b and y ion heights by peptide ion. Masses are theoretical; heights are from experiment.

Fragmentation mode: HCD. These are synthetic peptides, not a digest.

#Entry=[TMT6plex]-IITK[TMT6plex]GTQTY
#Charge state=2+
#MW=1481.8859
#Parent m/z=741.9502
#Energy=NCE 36
m/z (Th)	Int. (%)	label
182.0812	8	y1
283.1288	6	y2
343.2543	100	b1
456.3383	61	b2
457.8256	17	b4^2
486.3363	17	b5^2
536.8602	34	b6^2
557.3860	23	b3
600.8895	71	b7^2
651.4133	27	b8^2
914.6439	6	b4
926.5145	30	y6
1027.5621	55	y7
1140.6462	63	y8

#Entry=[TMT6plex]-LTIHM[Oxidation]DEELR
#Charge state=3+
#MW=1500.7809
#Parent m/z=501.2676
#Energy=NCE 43
m/z (Th)	Int. (%)	label
175.1190	32	y1
288.2030	40	y2
343.2543	35	b1
347.7261	13	b4^2
417.2456	11	y3
421.2438	1	b5^2
444.3019	100	b2
473.2084	1	y7^2
478.7573	2	b6^2
546.2882	27	y4
557.3860	53	b3
661.3151	19	y5
694.4449	3	b4
808.3505	1	y6

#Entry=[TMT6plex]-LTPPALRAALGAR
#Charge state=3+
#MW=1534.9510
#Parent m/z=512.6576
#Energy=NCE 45
m/z (Th)	Int. (%)	label
175.1190	74	y1
246.1561	4	y2
303.1775	12	y3
343.2543	45	b1
357.7221	2	y7^2
414.2641	2	y8^2
416.2616	9	y4
444.3019	100	b2
449.7827	1	y9^2
487.2987	17	y5
498.3091	9	y10^2
525.3371	4	b8^2
546.8354	35	y11^2
558.3358	41	y6
560.8557	8	b9^2
597.3593	8	y12^2
617.3976	3	b10^2
645.9084	9	b11^2
709.4446	25	b5
822.5287	6	b6
995.6109	5	y10
1049.6669	2	b8
1092.6637	4	y11

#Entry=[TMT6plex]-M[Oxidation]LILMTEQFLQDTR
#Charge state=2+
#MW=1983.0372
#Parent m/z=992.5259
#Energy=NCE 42
m/z (Th)	Int. (%)	label
175.1190	19	y1
276.1666	100	y2
377.2056	13	b1
391.1936	3	y3
490.2897	8	b2
519.2521	3	y4
603.3737	4	b3
632.3362	2	y5
716.4578	4	b4
779.4046	2	y6
847.4983	1	b5
907.4632	7	y7
1036.5059	3	y8
1077.5885	1	b7
1137.5535	4	y9
1268.5940	5	y10
1381.6780	6	y11
1494.7621	3	y12
1607.8462	2	y13

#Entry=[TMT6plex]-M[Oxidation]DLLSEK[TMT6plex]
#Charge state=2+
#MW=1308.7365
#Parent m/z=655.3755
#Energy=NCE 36
m/z (Th)	Int. (%)	label
376.2757	87	y1
377.2056	17	b1
492.2325	35	b2
505.3183	42	y2
592.3503	95	y3
605.3166	20	b3
705.4344	58	y4
718.4007	14	b4
805.4327	7	b5
818.5185	100	y5
933.5454	63	y6

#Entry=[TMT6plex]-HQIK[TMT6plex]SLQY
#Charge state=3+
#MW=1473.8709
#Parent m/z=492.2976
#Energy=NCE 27
m/z (Th)	Int. (%)	label
182.0812	14	y1
248.1475	10	b2^2
304.6895	6	b3^2
310.1397	11	y2
367.2291	10	b1
423.2238	2	y3
483.3185	47	b4^2
495.2877	10	b2
526.8345	37	b5^2
583.3765	100	b6^2
608.3718	2	b3
647.4058	54	b7^2
867.5137	10	y5
980.5978	3	y6

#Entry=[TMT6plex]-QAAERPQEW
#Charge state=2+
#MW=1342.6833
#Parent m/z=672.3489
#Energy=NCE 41
m/z (Th)	Int. (%)	label
205.0972	31	y1
358.2288	86	b1
393.2270	29	b5^2
429.2659	79	b2
500.3030	100	b3
505.7827	18	b7^2
559.2511	44	y4
629.3456	96	b4
715.3522	29	y5
915.4319	21	y7
986.4690	60	y8

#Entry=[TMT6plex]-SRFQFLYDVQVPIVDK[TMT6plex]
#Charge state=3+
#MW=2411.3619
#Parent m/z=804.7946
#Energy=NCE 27
m/z (Th)	Int. (%)	label
376.2757	16	y1
400.7576	44	y5^2
450.2918	6	y6^2
491.3027	12	y2
504.7950	2	b6^2
586.3267	4	b7^2
590.3711	19	y3
643.8402	46	b8^2
693.3744	18	b9^2
703.4551	6	y4
757.4037	100	b10^2
800.5079	89	y5
806.9379	79	b11^2
855.4643	1	b12^2
899.5764	6	y6
912.0063	2	b13^2
961.5405	1	b14^2
1019.0540	1	b15^2
1027.6349	2	y7
1126.7034	2	y8
1286.6731	2	b8
1385.7415	1	b9
1513.8000	1	b10
1612.8685	2	b11

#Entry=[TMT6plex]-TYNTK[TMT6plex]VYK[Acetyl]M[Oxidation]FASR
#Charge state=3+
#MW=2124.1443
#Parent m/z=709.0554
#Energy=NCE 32
m/z (Th)	Int. (%)	label
175.1190	77	y1
262.1510	12	y2
331.2179	47	b1
333.1881	13	y3
480.2565	18	y4
494.2812	14	b2
533.8185	68	b5^2
583.3527	95	b6^2
608.3242	19	b3
664.8843	90	b7^2
749.9371	100	b8^2
816.4425	10	y11^2
823.4548	26	b9^2
896.9890	14	b10^2
897.9741	12	y12^2
932.5076	13	b11^2
960.4608	7	y7
976.0236	16	b12^2
1059.5292	7	y8

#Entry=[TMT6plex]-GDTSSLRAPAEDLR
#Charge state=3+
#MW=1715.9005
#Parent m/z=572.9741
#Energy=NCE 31
m/z (Th)	Int. (%)	label
175.1190	4	y1
288.2030	57	y2
350.6848	1	y6^2
402.2186	4	b2
403.2299	1	y3
473.7614	4	b7^2
509.2800	2	b8^2
593.3249	1	b10^2
657.8462	4	b11^2
658.3519	7	y12^2
677.3303	2	b5
700.3624	4	y6
715.3597	100	b12^2
715.8654	65	y13^2
771.3995	3	y7
771.9017	3	b13^2